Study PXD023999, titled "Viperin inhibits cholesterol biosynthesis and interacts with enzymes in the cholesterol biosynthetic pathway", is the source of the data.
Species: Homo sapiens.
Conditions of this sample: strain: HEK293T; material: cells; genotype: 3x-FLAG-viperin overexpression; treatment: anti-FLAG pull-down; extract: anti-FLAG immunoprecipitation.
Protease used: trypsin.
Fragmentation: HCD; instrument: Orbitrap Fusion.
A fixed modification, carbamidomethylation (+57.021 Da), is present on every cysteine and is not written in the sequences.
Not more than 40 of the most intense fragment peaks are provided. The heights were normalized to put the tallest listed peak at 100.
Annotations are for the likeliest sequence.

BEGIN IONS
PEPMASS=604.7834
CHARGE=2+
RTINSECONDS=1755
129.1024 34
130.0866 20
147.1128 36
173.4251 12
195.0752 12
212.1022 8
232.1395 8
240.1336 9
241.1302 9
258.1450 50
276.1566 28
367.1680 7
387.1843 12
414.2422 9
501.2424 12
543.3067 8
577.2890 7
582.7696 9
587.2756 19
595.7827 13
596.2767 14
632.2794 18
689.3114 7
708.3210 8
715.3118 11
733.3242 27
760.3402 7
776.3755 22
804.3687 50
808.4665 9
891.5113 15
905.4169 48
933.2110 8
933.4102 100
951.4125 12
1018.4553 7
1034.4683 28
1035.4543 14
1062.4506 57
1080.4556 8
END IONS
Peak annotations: 129.10 = y1-H2O; 130.09 = y1-NH3; 147.11 = y1; 241.13 = b2-NH3; 258.15 = y2-H2O; 276.16 = y2; 367.17 = b6^2; 387.18 = y3-H2O; 501.24 = b4; 577.29 = y5; 595.78 = precursor-H2O^2; 596.28 = precursor-NH3^2; 632.28 = b5; 708.32 = y6; 715.31 = b6-H2O; 733.32 = b6; 776.38 = a7; 804.37 = b7; 905.42 = a8; 933.41 = b8; 951.41 = y8; 1062.45 = b9
Peptide: TRNEMTAEEK
Reliability: 99%
Close rivals: none found
Theoretical neutral mass: 1207.5503 Da; Explained intensity: 75%; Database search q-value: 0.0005; From protein: FACT complex subunit SPT16 (SUPT16H, Q9Y5B9); Location: 464-473; Protein's organism: Homo sapiens; Neutral mass: 1207.552 Da; Order taken from the database: T1-R2, N3-E4